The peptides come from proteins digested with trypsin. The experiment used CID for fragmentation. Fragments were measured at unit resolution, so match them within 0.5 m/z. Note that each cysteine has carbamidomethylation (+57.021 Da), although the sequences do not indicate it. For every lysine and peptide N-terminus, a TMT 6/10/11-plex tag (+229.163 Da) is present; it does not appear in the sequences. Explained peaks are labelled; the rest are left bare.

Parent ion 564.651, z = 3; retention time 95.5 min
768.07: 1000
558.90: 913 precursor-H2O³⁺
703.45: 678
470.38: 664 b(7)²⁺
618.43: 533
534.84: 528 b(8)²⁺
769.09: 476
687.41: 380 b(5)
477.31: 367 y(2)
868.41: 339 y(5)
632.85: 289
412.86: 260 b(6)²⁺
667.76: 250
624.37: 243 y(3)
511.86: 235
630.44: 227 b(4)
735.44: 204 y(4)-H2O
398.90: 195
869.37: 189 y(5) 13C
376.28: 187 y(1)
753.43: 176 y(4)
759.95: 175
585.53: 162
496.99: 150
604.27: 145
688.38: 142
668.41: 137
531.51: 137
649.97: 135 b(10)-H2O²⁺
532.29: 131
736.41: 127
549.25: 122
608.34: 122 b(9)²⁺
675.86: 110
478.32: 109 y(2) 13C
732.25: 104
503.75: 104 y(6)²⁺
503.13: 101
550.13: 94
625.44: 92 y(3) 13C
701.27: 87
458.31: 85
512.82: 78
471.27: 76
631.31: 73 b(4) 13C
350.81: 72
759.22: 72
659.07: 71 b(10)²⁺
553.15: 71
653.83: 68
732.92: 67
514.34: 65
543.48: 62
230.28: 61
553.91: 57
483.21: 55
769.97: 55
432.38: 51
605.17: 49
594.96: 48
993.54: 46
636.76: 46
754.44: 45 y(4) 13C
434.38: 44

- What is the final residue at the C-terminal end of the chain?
  The residue is lysine (K).

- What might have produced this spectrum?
  STLVGHDT[+27.9949]FTK
Chance of being right: 0.90
Could also be: -

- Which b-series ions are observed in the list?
  b4, b5, b6, b7, b8, b9 and b10.